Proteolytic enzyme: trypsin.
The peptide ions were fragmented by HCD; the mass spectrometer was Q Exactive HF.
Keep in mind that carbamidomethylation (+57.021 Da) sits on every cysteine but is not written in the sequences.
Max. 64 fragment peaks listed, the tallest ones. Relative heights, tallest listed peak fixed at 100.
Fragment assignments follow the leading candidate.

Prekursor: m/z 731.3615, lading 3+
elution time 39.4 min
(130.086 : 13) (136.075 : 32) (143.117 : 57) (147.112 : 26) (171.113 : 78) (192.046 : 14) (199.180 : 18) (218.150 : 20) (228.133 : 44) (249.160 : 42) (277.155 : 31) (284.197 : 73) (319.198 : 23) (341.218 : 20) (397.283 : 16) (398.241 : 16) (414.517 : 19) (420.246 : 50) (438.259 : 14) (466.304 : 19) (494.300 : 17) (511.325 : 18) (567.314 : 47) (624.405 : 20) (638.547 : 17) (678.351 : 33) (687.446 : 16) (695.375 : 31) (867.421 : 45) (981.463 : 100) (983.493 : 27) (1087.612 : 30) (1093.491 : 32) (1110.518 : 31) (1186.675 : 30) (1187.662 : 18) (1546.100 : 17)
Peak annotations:
m/z 130.086: y_1-NH3+
m/z 143.117: a_2+
m/z 147.112: y_1+
m/z 171.113: b_2+
m/z 218.150: y_2+
m/z 228.133: internal-IN
m/z 284.197: b_3+
m/z 319.198: y_3+
m/z 341.218: internal-LIN
m/z 397.283: b_4+
m/z 420.246: y_4+
m/z 494.300: b_5-NH3+
m/z 511.325: b_5+
m/z 567.314: y_5+
m/z 624.405: b_6+
m/z 678.351: y_6-NH3+
m/z 695.375: y_6+
m/z 867.421: y_8+
m/z 981.463: y_9+
m/z 1093.491: y_10-NH3+
m/z 1110.518: y_10+
ID: AVLINIEDDVENGDQFTTAK
P(correct): 0.99
Next best: none
PTMs: none
Monoisotopic mass: 2191.0645 Da
Error: -0.8 ppm
Bond coverage: 14 of 19
Precursor neutral mass: 2191.063 Da